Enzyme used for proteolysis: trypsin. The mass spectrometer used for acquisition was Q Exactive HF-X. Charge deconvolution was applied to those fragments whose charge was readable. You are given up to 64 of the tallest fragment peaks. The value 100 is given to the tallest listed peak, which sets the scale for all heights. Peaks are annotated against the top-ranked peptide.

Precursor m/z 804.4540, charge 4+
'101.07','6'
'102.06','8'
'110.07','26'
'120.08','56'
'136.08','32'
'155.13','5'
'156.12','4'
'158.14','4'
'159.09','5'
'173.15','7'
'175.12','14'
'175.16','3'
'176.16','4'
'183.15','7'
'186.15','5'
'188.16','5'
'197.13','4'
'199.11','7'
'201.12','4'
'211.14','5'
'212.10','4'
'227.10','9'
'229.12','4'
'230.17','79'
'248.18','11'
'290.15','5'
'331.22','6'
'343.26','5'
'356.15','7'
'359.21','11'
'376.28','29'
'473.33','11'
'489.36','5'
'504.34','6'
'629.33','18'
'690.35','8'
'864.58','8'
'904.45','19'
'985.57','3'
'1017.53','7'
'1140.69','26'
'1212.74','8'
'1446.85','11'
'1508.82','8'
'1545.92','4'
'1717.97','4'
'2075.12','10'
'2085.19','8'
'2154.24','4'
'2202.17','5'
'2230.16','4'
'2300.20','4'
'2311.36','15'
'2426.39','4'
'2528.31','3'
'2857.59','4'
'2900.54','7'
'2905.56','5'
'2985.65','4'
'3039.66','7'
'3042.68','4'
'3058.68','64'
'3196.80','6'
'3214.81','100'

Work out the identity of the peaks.
y1 at 376.28, y3 at 864.58, y5 at 1140.69, y11 at 2085.19, y13 at 2311.36, y14 at 2426.39, b1 at 359.21, b4 at 690.35, b6 at 904.45, b7 at 1017.53, b11 at 1717.97, b14 at 2075.12, a1 at 331.22, precursor at 3214.81, imm(E) at 102.06, imm(F) at 120.08, cleaved tag at 230.17

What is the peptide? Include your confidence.
[+229.1629]-ETTEVDLLTK[+229.1629]ELEDFEMK[+229.1629]K[+229.1629] 0.99

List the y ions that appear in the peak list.
y1, y3, y5, y11, y13 and y14.

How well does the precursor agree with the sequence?
The calculated value is m/z 804.4539, and the resulting error is +0.1 ppm.

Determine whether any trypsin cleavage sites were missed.
2 found, after K10 and K18.

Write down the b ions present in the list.
b1, b4, b6, b7, b11 and b14.